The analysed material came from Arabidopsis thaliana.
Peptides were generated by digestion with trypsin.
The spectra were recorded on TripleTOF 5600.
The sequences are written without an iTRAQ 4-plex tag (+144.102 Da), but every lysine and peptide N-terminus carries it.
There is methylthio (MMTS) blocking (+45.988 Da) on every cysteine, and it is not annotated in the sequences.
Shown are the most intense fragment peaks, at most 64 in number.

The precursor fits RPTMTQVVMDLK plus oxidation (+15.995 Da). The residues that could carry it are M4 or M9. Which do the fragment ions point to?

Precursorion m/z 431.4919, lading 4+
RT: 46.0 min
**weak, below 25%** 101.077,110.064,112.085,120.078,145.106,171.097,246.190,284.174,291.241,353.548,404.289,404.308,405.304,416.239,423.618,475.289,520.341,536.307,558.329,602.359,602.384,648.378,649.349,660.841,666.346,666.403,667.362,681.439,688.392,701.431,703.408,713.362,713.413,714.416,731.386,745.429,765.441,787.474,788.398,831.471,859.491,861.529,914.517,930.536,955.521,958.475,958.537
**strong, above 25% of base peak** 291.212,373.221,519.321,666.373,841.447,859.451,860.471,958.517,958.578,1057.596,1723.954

The answer is M9, corresponding to RPTMTQVVM(+15.99)DLK. M9, not M4, is consistent with y4 at 666.373, b6 at 859.451 and b7 at 958.517.

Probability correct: 0.99
Identified fragments: 112.085 (imm(R-NH3)), 291.212 (y1), 404.289 (y2), 519.321 (y3), 602.359 (y4-CH4SO), 666.373 (y4), 701.431 (y5-CH4SO), 731.386 (b5), 765.441 (y5), 841.447 (b6-H2O), 859.451 (b6), 958.517 (b7), 1057.596 (b8)